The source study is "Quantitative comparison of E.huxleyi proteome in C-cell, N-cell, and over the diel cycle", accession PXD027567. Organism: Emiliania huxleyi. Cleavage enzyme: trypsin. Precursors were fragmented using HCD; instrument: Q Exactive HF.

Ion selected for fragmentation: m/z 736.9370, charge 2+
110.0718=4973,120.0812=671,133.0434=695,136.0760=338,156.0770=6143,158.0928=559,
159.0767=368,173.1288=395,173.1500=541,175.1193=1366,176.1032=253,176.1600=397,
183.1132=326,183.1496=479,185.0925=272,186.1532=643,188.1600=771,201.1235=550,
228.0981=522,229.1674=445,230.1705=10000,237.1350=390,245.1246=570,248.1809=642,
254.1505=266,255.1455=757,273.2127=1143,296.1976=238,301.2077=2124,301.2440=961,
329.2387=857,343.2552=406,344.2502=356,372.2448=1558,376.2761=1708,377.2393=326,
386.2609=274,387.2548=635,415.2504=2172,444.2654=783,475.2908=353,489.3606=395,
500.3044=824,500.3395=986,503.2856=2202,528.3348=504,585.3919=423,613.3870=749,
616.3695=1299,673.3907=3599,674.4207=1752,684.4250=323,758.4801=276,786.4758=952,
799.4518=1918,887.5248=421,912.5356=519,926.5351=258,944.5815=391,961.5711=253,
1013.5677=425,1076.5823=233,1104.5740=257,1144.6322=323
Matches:
  (tmt)-VGNLADLVTVSR | 99%
PTMs: a TMT 6/10/11-plex tag on the N-terminus; Formula: C61[13C]4H114N17[15N]O20; Error: +2.2 ppm; Precursor neutral mass: 1471.859 Da; Order taken from the database: V8-S11
What each peak is:
230.1705 → whole tag
799.4518 → b6
674.4207 → y6
175.1193 → y1
301.2440 → a1
329.2387 → b1
500.3044 → b3
613.3870 → b4
245.1246 → y2-NH3
158.0928 → y1-NH3
912.5356 → b7
585.3919 → a4
684.4250 → b5
1144.6322 → y11
386.2609 → b2